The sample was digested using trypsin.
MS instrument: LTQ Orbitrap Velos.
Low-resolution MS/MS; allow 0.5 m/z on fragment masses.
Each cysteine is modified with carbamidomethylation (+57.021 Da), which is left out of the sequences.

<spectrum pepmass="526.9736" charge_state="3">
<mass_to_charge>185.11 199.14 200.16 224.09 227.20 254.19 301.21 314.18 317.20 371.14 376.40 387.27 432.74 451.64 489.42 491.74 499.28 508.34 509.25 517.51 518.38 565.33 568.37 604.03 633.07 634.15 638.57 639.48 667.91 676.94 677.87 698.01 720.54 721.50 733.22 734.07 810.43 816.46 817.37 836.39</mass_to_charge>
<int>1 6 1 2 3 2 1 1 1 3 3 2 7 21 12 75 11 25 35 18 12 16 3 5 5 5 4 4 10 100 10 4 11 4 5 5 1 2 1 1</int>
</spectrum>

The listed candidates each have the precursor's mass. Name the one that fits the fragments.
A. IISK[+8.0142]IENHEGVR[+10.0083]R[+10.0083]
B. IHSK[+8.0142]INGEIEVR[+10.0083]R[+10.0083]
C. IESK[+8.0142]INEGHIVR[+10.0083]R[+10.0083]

Result: A, IISK[+8.0142]IENHEGVR[+10.0083]R[+10.0083].

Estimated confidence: very strong
Peak assignments: y6 2+ at 387.27, y8 2+ at 509.25, y11 2+ at 676.94, y11 3+ at 451.64, b2 at 227.20, b12 2+ at 698.01, y11-H2O 2+ at 667.91, a2 at 199.14, y12 3+ or y4-H2O at 489.42, y9 2+ or b10 2+ at 565.33